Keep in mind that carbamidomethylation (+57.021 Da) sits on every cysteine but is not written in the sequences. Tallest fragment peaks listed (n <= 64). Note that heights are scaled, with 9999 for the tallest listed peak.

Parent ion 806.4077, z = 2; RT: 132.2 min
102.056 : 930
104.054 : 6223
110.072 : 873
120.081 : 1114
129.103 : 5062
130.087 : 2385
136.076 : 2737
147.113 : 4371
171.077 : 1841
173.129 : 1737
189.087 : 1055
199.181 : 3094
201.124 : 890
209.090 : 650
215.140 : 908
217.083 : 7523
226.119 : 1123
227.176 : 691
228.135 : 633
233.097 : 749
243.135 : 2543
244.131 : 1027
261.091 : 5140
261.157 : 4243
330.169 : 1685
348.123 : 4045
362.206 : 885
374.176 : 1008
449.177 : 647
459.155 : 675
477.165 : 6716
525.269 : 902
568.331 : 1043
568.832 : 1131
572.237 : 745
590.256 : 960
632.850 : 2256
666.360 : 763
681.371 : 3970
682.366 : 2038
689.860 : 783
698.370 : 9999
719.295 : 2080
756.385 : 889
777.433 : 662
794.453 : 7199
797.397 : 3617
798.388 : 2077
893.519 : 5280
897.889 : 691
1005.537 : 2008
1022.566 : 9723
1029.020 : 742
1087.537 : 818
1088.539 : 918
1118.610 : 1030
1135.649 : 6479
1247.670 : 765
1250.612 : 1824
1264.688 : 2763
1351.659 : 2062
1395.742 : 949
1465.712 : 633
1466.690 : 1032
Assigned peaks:
y1 +K	147.113
y2 +N	261.157
y3 +T	362.206
y4 +Y	525.269
y5 +R	681.371
y6 +L	794.453
y7 +V	893.519
y8 +E	1022.566
y9 +L	1135.649
y9^2+	568.331
y10 +E	1264.688
y10^2+	632.850
y11 +M	1395.742
y11^2+	698.370
b2 +TD	217.083
b3 +M	348.123
b4 +E	477.165
b5 +L	590.256
b6 +E	719.295
b9 +VLR	1087.537
b10 +Y	1250.612
b11 +T	1351.659
b12 +N	1465.712
y1-18	129.103
y1-17	130.087
y2-17	244.131
y6-17	777.433
y8-17	1005.537
y10-17	1247.670
y11-17^2+	689.860
b4-18	459.155
b5-18	572.237
a2	189.087
p-18^2+	797.397
int(EL-28)	215.140
int(ME-28)	233.097
int(EL)	243.135
int(ME)	261.091
int(MEL)	374.176
imm E	102.056
imm M	104.054
imm Y	136.076
y9^2+ iso1	568.832
b9 iso1	1088.539
Call: TDMELEVLRYTNK
Certainty: very high
Precursor mass error: +2.1 ppm
Intensity explained: 84%
Bond coverage: 11 of 12
Taxon: Homo sapiens
Precursor neutral mass: 1610.801 Da
Residues the ladder does not order: T1-D2

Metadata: The sample analysed here came from Homo sapiens. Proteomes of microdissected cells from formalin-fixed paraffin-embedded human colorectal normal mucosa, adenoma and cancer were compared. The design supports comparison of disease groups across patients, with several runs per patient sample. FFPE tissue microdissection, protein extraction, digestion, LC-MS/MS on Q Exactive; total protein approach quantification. Recorded for this sample: material: colorectal tissue, microdissected cells (FFPE); clinical group: adenoma. Proteins were cut into peptides with trypsin. Fragmentation was done with HCD.